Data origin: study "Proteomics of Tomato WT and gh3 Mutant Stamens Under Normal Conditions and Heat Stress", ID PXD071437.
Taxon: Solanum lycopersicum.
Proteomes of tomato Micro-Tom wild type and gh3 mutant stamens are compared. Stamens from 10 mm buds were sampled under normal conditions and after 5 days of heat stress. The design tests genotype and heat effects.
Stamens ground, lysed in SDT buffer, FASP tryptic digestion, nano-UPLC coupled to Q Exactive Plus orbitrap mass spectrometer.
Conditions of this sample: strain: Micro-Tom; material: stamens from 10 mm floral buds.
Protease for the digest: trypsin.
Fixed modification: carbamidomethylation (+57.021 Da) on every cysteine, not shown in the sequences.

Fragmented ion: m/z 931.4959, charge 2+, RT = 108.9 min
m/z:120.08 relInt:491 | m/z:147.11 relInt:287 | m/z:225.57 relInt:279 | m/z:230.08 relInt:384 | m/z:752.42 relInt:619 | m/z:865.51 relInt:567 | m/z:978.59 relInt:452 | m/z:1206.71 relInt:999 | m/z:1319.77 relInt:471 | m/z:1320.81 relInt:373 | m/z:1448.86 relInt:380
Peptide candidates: {"DNGQQLDLLILDTLYK": 0.90}
Chemical formula: C83H136N20O28
Calculated monoisotopic mass: 1860.9833 Da
Error: -3.2 ppm
Share of listed intensity explained: 71%
From protein: Metallo-beta-lactamase domain-containing protein (A0A3Q7HJY8)
Residues: 258-273
Species: Solanum lycopersicum
Residues the ladder does not order: D1-N2, G3-Q5, D7-L8, L11-Y15
Peak labels:
* 147.11 = y(1)
* 230.08 = b(2)
* 752.42 = y(6)
* 865.51 = y(7)
* 978.59 = y(8)
* 1206.71 = y(10)
* 1319.77 = y(11)